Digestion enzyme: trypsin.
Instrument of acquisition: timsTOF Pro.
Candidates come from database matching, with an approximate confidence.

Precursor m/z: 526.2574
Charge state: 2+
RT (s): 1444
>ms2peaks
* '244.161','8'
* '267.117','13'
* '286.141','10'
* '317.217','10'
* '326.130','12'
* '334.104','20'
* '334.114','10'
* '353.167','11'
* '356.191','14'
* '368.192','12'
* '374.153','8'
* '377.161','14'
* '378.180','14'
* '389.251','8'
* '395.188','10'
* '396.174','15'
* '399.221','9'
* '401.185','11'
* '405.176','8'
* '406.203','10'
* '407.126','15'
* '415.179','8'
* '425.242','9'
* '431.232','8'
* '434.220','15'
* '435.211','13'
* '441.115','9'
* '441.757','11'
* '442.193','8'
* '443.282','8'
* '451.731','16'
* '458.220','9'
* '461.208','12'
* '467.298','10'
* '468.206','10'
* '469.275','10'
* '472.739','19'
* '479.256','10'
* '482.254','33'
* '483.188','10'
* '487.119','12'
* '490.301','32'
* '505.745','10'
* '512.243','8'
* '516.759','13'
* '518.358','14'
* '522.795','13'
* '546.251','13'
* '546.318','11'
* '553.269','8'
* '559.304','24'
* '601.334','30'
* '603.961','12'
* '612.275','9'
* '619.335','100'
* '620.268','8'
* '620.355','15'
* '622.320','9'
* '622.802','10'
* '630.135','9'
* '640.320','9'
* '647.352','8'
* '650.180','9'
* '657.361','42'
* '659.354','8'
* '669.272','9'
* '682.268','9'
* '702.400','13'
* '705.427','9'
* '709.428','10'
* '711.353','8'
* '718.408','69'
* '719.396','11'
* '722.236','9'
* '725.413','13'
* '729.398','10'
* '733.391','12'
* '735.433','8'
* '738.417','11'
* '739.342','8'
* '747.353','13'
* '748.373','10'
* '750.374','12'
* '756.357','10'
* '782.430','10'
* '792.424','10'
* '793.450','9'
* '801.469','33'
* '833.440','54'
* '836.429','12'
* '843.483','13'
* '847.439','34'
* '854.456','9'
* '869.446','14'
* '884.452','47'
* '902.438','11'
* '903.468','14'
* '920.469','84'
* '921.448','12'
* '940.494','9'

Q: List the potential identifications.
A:
* MSDVETTLR, probability 99%

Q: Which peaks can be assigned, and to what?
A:
mz,ion
389.251,y3
490.301,y4
619.335,y5
718.408,y6
833.440,y7
920.469,y8
334.104,b3
601.334,y5-H2O
451.731,y8-H2O^2+

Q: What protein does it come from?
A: diguanylate cyclase (dgcB, A0A0H3CAN8), residues 1 to 9.

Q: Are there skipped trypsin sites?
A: No missed sites.

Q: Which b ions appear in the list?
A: b3.

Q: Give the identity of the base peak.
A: mz=619.335; ion=y5; description=the last 5 residues (ETTLR), charge 1+